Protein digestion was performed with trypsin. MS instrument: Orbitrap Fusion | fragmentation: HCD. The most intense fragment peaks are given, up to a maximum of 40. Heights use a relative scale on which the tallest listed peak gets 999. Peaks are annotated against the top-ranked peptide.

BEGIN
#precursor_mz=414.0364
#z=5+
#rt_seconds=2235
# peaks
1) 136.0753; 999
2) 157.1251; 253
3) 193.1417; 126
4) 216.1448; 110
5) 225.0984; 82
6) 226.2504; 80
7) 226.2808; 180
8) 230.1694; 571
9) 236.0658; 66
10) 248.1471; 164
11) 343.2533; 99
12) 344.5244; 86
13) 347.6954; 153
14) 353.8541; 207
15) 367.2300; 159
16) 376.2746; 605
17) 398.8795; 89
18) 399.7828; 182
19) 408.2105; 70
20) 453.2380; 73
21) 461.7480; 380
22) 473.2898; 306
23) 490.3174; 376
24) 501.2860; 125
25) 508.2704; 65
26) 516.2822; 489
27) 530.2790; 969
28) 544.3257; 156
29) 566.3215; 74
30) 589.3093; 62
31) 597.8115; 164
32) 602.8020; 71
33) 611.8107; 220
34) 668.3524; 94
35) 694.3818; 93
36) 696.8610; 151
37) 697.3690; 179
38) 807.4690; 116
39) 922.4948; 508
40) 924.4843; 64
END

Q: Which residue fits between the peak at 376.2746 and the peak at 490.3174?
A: The step is 114.0428; asparagine (N) has residue mass 114.0429 and matches it.

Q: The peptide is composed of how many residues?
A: Its length is 14 residues.

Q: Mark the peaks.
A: imm Y 136.08; b7^2 530.28; y1 376.27; intact tag 230.17; b6 922.49; b6^2 461.75; y2 490.32; y2-NH3 473.29; b8^2 611.81; b7^3 353.85; b10^2+i 697.37; b2^2 248.15; b1 367.23; y3-NH3 544.33; b4^2 347.70; b10^2 696.86; b5 807.47; b9^2 668.35; b4 694.38; b3 566.32; b6-NH3^2 453.24; b8-H2O^2 602.80; b8^3 408.21

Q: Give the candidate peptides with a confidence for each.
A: [+229.1629]-HQAQIDHYLGLANK[+229.1629]
Assignment confidence: 99%
Close rivals: -

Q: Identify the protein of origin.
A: Reticulon-4 (RTN4, Q9NQC3), residues 1158 to 1171.

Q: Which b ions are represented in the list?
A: b1, b2, b3, b4, b5, b6, b7, b8, b9 and b10.